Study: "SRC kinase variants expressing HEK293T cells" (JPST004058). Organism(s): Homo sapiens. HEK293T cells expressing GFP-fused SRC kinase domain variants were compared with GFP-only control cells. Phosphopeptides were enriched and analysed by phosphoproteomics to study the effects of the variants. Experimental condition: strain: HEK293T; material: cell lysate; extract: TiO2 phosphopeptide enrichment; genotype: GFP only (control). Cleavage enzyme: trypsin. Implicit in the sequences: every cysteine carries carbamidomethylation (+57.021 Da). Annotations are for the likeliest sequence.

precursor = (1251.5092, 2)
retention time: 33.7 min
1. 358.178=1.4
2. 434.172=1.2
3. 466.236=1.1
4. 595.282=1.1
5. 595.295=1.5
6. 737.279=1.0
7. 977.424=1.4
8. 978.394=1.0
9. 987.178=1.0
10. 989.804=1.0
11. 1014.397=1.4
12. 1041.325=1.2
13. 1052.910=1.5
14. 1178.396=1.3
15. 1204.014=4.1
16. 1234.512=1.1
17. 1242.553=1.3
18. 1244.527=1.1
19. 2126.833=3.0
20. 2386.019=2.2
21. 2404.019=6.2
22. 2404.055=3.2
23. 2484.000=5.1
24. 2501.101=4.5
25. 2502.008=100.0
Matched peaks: y3 +YQR = 466.236; y4 +E = 595.282; y9 = 1178.396; y18 = 2126.833; b3-H2O = 358.178; p = 2502.008
First choice: EVFSSCSSEVVLS[Phospho]GDDEEYQR
Reliability: 55%
Measured neutral mass: 2501.004 Da